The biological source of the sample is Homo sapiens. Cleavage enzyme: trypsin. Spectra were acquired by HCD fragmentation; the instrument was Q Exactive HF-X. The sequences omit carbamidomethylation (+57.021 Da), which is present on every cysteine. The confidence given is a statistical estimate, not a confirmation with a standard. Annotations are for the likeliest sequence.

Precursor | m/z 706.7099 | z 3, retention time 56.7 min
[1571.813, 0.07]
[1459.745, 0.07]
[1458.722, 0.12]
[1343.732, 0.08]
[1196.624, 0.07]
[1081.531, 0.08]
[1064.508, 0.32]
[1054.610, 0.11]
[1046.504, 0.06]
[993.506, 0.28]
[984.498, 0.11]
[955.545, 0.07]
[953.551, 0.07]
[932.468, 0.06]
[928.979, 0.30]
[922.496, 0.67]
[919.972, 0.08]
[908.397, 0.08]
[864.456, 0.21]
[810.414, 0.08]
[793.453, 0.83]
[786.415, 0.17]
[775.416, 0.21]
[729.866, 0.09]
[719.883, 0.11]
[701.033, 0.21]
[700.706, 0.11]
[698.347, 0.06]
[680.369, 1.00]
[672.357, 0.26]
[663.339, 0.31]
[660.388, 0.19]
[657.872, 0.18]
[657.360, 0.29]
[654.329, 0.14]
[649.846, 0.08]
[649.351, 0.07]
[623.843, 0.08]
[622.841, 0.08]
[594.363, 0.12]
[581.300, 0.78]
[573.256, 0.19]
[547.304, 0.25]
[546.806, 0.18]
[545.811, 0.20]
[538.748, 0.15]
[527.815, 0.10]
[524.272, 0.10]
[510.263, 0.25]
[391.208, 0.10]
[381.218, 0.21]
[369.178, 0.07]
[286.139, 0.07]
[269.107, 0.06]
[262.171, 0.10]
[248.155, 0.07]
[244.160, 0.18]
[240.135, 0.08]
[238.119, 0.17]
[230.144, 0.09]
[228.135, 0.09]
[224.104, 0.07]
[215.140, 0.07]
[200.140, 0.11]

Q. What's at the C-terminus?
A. Residue: arginine (R).

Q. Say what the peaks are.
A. 381.218 y3 +AER(+6.02), 510.263 y4 +E, 581.300 y5 +A, 680.369 y6 +V, 793.453 y7 +I, 922.496 y8 +E, 1054.610 y9 +K(+4.03), 527.815 y9++, 672.357 y12++ +SSD, 1458.722 y13 +D, 729.866 y13++, 1571.813 y14 +I, 786.415 y14++, 864.456 y16++ +GV, 928.979 y17++ +E, 993.506 y18++ +E, 262.171 b2 +K(+4.03)E, 547.304 b5 +EGV, 660.388 b6 +I, 775.416 b7 +D, 1064.508 b10 +SSD, 1196.624 b11 +K(+4.03), 663.339 b12++ +E, 719.883 b13++ +I, 919.972 y17-H2O++, 984.498 y18-H2O++, 244.160 b2-H2O, 1046.504 b10-H2O, 654.329 b12-H2O++, 700.706 p-H2O+++, 701.033 p-NH3+++, 248.155 DK(+4.03) internal, 286.139 EGV internal

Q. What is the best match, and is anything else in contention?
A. K(+4.03)EEGVIDSSDK(+4.03)EIVAEAER(+6.02), 99%

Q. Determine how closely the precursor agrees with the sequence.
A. The calculated m/z is 706.7084, so the error is +2.1 ppm.

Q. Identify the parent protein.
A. Eukaryotic translation initiation factor 5 (EIF5, P55010), residues 251 to 269.

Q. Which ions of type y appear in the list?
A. y3, y4, y5, y6, y7, y8, y9, y12, y13, y14, y16, y17 and y18.